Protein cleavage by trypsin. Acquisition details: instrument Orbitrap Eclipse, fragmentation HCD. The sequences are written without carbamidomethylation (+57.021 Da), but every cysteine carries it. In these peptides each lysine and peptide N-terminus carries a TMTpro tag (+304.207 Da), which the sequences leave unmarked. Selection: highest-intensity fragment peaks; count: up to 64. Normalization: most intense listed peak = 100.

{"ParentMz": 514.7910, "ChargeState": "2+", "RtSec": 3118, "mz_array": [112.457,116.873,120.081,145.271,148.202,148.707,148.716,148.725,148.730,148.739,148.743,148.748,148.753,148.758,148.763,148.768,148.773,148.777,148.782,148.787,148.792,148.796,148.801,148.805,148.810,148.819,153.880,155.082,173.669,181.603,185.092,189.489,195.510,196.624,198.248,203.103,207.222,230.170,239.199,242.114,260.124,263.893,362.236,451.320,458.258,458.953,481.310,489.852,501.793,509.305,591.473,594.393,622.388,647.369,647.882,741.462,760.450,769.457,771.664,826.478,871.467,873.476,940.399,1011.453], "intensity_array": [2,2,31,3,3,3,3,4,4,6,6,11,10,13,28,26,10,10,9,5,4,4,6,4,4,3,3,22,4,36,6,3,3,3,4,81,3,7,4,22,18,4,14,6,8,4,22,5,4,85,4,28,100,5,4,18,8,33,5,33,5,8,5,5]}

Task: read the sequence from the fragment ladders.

Since the precursor at m/z 514.7910 has charge 2+, its neutral mass is 1027.567 Da.

The b ions, taken from the N-terminus, build up from a proton (1.007):
b1 362.236: +361.229 = G with the terminal +304.21
b2 509.305: +147.069 = F
b3 622.388: +113.083 = L/I
b4 769.457: +147.069 = F
b5 826.478: +57.021 = G
The gap from the last b ion to the whole peptide (MH+, less water) is 184.09, which corresponds to a gap, perhaps P + S

So far the sequence reads GFLFG[184.09 Da], with masses in place of the unread parts. Each L may be isoleucine.

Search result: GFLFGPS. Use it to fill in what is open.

Gap 184.09 -> PS (184.085)
Whole peptide: calculated 1027.566 Da, measured 1027.567.

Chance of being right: 90%
Fragment annotation: 120.081 [immonium F] | 155.082 [GP internal] | 185.092 [y2-H2O] | 203.103 [y2] | 242.114 [y3-H2O] | 260.124 [y3] | 362.236 [b1] | 481.310 [a2] | 509.305 [b2] | 594.393 [a3] | 622.388 [b3] | 741.462 [a4] | 769.457 [b4] | 826.478 [b5]